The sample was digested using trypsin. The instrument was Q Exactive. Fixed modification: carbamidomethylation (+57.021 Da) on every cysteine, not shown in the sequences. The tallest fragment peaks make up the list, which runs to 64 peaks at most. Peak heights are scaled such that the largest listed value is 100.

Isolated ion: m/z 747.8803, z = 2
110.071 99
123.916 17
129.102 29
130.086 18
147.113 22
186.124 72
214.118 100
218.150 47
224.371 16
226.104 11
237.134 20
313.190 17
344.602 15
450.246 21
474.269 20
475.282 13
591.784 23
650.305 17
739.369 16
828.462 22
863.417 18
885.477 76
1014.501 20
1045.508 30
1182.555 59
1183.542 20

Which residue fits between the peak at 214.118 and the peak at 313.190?
The gap comes to 99.072. The residue that fits is valine (V), residue mass 99.068.

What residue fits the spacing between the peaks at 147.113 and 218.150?
For a gap of 71.037, the match is alanine (A), with residue mass 71.037.

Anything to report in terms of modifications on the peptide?
Nope.

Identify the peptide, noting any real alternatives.
NVVHCGPVGTGQAAK 99%

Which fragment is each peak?
214.118 [b2] | 110.071 [imm. H] | 885.477 [y10] | 186.124 [a2] | 218.150 [y2] | 1045.508 [y11] | 129.102 [y1-H2O] | 591.784 [y12^2+] | 828.462 [y9] | 147.113 [y1] | 450.246 [b4] | 474.269 [y5] | 237.134 [internal VH] | 863.417 [b8] | 130.086 [y1-NH3] | 313.190 [b3] | 739.369 [parent-NH3^2+]

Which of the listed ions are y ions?
y1, y2, y5, y9, y10, y11 and y12.

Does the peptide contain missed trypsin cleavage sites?
No.